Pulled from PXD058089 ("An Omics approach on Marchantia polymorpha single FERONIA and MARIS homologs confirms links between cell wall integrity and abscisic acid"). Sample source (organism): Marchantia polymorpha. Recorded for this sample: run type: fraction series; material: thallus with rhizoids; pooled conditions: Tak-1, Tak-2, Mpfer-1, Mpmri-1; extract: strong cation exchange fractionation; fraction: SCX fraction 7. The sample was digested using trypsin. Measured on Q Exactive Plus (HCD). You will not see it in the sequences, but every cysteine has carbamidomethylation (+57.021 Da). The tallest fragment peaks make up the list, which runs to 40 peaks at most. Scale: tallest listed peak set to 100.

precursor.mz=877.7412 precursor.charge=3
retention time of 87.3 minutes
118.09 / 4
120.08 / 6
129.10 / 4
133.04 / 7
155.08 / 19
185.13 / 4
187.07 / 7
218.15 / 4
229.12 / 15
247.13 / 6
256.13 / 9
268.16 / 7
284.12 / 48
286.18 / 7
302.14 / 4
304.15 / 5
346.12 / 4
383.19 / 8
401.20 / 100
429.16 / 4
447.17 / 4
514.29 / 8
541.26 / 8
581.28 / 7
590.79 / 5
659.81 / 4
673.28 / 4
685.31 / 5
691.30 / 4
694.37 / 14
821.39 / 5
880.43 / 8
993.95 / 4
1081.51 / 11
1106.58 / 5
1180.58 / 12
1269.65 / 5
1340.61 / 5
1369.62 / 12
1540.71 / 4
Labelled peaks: y1 118.09 | a1 133.04 | PG internal 155.08 | GE internal 187.07 | y2-H2O 229.12 | y2 247.13 | LPG internal 268.16 | PGE internal 284.12 | y3 304.15 | TED internal 346.12 | y4-H2O 383.19 | y4 401.20 | TEDT internal 447.17 | y5 514.29 | b11^2+ 541.26 | b5 581.28 | b12^2+ 590.79 | b6 694.37 | b16^2+ 821.39 | b8 880.43 | b19^2+ 993.95 | b11 1081.51 | b12 1180.58 | b13 1340.61 | b15 1540.71
Candidate: CVAHLIGESGGVCSITEDTMLPGEV [secure]
Intensity explained: 80%; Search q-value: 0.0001; From protein: malate dehydrogenase (NADP(+)) (MARPO_0031s0108, A0A2R6X7Q8); Protein positions: 654-678; Residues whose order the peaks leave open: C1-L5, G7-E8, S9-G11, S14-I15, E17-T19